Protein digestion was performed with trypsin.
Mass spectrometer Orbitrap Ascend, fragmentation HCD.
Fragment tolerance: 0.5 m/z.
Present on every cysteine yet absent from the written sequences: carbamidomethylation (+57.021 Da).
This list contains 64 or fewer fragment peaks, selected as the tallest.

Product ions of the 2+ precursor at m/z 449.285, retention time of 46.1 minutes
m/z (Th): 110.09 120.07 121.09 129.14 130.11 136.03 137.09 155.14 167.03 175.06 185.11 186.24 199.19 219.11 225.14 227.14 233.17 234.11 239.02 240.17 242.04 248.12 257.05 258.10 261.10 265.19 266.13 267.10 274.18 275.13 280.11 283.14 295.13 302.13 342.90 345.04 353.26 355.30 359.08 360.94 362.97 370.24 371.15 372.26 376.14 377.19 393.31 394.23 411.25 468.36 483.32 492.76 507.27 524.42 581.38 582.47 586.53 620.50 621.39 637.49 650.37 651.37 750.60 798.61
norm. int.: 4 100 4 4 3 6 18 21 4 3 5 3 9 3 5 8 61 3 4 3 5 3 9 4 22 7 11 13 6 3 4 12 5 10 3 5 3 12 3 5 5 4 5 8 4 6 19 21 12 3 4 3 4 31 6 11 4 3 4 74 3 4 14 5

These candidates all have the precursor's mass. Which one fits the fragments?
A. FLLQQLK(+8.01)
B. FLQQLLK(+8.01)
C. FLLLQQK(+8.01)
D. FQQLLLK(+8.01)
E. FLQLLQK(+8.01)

C. Matched b and y ions per candidate: 6 for A, 5 for B, 8 for C, 4 for D and 6 for E.

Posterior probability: 99%
Labelled peaks: {"137.09": "y1-H2O+", "155.14": "y1+", "233.17": "a2+", "261.10": "b2+", "265.19": "y2-H2O+", "266.13": "y2-NH3+", "283.14": "y2+", "393.31": "y3-H2O+", "394.23": "y3-NH3+", "411.25": "y3+", "507.27": "y4-NH3+", "524.42": "y4+", "637.49": "y5+", "750.60": "y6+"}